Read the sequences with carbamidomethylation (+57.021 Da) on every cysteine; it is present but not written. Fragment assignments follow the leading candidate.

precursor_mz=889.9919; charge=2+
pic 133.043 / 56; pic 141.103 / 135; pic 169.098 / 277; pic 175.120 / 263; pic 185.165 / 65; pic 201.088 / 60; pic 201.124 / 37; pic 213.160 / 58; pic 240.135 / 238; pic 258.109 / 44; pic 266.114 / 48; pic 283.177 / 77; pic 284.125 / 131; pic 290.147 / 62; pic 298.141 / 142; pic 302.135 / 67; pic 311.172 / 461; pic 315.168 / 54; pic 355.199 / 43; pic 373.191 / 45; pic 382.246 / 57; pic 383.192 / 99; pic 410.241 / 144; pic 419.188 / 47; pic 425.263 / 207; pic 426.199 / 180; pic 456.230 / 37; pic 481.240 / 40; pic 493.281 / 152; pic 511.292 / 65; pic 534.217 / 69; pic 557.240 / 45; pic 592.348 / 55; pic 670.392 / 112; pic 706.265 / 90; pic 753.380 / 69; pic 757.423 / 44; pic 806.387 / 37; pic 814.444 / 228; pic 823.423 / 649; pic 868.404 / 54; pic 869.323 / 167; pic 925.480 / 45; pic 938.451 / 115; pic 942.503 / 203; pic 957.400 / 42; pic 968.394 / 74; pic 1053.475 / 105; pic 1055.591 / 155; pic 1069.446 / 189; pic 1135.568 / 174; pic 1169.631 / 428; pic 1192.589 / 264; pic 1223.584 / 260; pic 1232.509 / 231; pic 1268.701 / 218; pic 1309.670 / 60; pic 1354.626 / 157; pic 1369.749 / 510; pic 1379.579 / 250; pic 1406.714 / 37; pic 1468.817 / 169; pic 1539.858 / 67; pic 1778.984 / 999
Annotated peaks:
| m/z | ion |
|---|---|
| 175.120 | y1+ |
| 290.147 | y2+ |
| 670.392 | y6+ |
| 757.423 | y7+ |
| 814.444 | y8+ |
| 942.503 | y9+ |
| 1055.591 | y10+ |
| 1169.631 | y11+ |
| 1268.701 | y12+ |
| 1369.749 | y13+ |
| 1468.817 | y14+ |
| 1539.858 | y15+ |
| 169.098 | b2+ |
| 240.135 | b3+ |
| 311.172 | b4+ |
| 410.241 | b5+ |
| 511.292 | b6+ |
| 925.480 | y9-NH3+ |
| 493.281 | b6-H2O+ |
| 592.348 | b7-H2O+ |
| 141.103 | a2+ |
| 283.177 | a4+ |
| 382.246 | a5+ |
| 1778.984 | parent+ |
| 201.124 | internal VT |
| 315.168 | internal TVN |
| 355.199 | internal GSPL |
Likeliest peptide: PAAAVTVNLQGSPLAVDR
Conf.: 99%
Modified residues: none | Elemental formula: C77H131N23O25 | Precursor error: +0.3 ppm | Share of listed intensity explained: 54% | Bonds covered: 13 of 17 | From protein: Uncharacterized protein (SRIMR7_36850, A0ABY3ZC72) | Residues: 76-93 | Stretches of unproven order: P1-A2, P13-V16

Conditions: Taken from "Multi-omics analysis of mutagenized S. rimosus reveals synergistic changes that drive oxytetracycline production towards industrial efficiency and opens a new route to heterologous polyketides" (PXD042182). Sample origin: Streptomyces rimosus subsp. rimosus. For digestion, trypsin was used. Acquisition was done on Q Exactive HF. Where isotope peaks gave a fragment's charge, it was converted to its singly charged m/z.